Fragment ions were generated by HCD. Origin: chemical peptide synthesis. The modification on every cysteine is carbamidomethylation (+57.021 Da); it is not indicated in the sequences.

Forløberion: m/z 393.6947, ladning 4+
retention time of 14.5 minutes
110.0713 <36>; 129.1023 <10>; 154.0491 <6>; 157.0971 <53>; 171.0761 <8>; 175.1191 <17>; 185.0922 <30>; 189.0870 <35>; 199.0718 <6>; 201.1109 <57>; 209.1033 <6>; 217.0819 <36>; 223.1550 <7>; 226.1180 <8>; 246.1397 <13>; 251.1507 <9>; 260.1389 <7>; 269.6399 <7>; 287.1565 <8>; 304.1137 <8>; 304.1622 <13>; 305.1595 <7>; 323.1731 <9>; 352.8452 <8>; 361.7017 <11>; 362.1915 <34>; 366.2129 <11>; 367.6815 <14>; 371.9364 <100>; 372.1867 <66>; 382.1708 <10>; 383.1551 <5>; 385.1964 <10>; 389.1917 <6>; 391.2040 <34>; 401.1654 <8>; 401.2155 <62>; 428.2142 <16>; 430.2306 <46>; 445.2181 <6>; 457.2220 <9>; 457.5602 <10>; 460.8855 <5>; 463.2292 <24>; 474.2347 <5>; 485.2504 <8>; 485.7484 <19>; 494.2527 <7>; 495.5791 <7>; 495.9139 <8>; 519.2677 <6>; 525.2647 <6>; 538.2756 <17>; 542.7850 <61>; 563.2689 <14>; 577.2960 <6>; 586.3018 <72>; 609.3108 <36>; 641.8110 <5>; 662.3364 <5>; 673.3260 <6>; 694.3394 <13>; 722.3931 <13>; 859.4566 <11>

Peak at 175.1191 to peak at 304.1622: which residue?
The residue matching the gap of 129.0431 is glutamate (E), residue mass 129.0426.

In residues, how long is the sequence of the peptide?
A total of 14 residues.

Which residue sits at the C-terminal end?
Arginine (R)

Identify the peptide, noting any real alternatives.
SPSESPQHIAHPER
Estimated confidence: 0.99

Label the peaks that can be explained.
110.0713 (imm(H)); 157.0971 (a2); 175.1191 (y1); 185.0922 (b2); 189.0870 (internal-SE-CO); 199.0718 (internal-SE-H2O); 201.1109 (y3 2+); 209.1033 (internal-AH); 217.0819 (internal-SE); 223.1550 (internal-HI-CO); 226.1180 (internal-PQ); 251.1507 (internal-HI); 269.6399 (y4 2+); 287.1565 (y7 3+); 304.1137 (internal-SES); 304.1622 (y2); 305.1595 (y5 2+); 361.7017 (y6 2+); 362.1915 (y9 3+); 371.9364 (y13 4+); 372.1867 (y13 4+ iso1); 383.1551 (b4-H2O); 389.1917 (p-H2O 4+); 391.2040 (y10 3+); 401.1654 (b4); 401.2155 (y3); 430.2306 (y7 2+); 463.2292 (y12 3+); 485.2504 (y8-H2O 2+); 485.7484 (y8-NH3 2+); 495.5791 (y13 3+); 495.9139 (y13 3+ iso1); 538.2756 (y4); 542.7850 (y9 2+); 577.2960 (y10-H2O 2+); 586.3018 (y10 2+); 609.3108 (y5); 641.8110 (y11-H2O 2+); 694.3394 (y12 2+); 722.3931 (y6); 859.4566 (y7)